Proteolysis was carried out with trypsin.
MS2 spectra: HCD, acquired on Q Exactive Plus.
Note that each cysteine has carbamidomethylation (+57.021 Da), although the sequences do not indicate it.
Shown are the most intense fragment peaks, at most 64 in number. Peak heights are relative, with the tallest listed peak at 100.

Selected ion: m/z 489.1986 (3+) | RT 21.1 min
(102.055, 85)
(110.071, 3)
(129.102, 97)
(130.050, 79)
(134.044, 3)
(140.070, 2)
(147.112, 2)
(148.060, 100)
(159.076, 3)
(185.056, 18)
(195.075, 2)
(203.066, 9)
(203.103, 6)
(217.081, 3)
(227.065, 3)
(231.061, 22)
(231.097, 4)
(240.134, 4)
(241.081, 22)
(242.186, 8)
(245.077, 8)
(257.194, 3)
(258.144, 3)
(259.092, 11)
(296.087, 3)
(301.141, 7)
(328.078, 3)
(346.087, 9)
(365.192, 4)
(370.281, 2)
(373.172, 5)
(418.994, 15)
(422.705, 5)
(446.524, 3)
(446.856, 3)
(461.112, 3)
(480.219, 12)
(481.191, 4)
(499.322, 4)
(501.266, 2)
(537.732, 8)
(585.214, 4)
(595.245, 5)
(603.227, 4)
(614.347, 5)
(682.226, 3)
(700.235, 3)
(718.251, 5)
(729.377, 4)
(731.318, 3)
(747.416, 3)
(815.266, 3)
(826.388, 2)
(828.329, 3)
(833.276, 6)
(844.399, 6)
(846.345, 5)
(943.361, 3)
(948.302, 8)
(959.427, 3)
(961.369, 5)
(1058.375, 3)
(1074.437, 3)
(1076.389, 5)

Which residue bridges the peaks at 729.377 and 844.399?
Gap: 115.022 | Match: aspartate (D) | Residue mass: 115.027

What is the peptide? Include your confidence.
LKKEDDDDDDEE
Assignment confidence: confident, 99%

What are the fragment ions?
148.06 (y1), 242.19 (b2), 370.28 (b3), 499.32 (b4), 614.35 (b5), 729.38 (b6), 365.19 (b6²⁺), 844.40 (b7), 422.71 (b7²⁺), 959.43 (b8), 480.22 (b8²⁺), 537.73 (b9²⁺), 595.25 (b10²⁺), 130.05 (y1-H2O), 259.09 (y2-H2O), 826.39 (b7-H2O), 346.09 (internal-DDD), 373.17 (internal-KED), 461.11 (internal-DDDD), 501.27 (internal-KKED), 102.06 (imm E)